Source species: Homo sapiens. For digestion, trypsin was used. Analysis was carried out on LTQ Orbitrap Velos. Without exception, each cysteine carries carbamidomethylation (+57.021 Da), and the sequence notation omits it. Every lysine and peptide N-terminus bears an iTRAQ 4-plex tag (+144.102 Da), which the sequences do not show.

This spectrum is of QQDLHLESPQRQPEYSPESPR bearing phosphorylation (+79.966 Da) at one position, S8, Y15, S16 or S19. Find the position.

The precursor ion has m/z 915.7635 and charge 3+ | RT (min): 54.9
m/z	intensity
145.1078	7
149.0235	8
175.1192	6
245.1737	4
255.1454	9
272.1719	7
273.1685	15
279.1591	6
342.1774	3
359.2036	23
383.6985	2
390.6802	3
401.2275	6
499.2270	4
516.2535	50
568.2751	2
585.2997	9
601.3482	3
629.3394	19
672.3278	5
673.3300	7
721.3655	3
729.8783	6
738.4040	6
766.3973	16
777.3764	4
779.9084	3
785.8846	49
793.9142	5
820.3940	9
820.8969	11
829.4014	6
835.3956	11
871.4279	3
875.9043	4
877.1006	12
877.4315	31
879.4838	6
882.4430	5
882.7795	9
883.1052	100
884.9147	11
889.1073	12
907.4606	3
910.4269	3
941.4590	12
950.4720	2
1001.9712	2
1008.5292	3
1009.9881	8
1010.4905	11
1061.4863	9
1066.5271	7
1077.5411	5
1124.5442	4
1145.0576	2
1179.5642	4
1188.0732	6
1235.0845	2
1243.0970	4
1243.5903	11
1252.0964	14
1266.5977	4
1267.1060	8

The signal assigned to y13++ at 785.8846, y7 at 835.3956 and y9 at 1061.4863 is compatible with S8 and not with Y15. Checked against y13++ at 785.8846, y7 at 835.3956 and y9 at 1061.4863: S8 fits, no fit for S16. When tested against y3 at 359.2036, y13++ at 785.8846 and y7 at 835.3956, the placement at S8 holds and the placement at S19 does not. Site: S8. Peptide: QQDLHLES[Phospho]PQRQPEYSPESPR.

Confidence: 99%
Peak labels: 145.1078 whole tag; 175.1192 y1; 245.1737 a1; 255.1454 y2-NH3; 272.1719 y2; 273.1685 b1; 342.1774 y3-NH3; 359.2036 y3; 383.6985 b5++; 401.2275 b2; 499.2270 b3-NH3; 516.2535 b3; 568.2751 y5-NH3; 585.2997 y5; 601.3482 a4; 629.3394 b4; 672.3278 y6; 673.3300 y11++; 729.8783 b11-H3PO4++; 738.4040 a5; 766.3973 b5; 777.3764 y13-NH3++; 785.8846 y13++; 793.9142 b12-H3PO4++; 820.3940 y14-H3PO4++; 820.8969 y14-H3PO4++ 13C; 835.3956 y7; 879.4838 b6; 883.1052 p-H3PO4+++; 884.9147 y15-H3PO4++; 941.4590 y16-H3PO4++; 1008.5292 b7; 1009.9881 y17-H3PO4++; 1010.4905 y17-H3PO4++ 13C; 1061.4863 y9; 1066.5271 y18-H3PO4++; 1077.5411 b8-H3PO4; 1145.0576 b18-H3PO4++; 1188.0732 y20-H3PO4++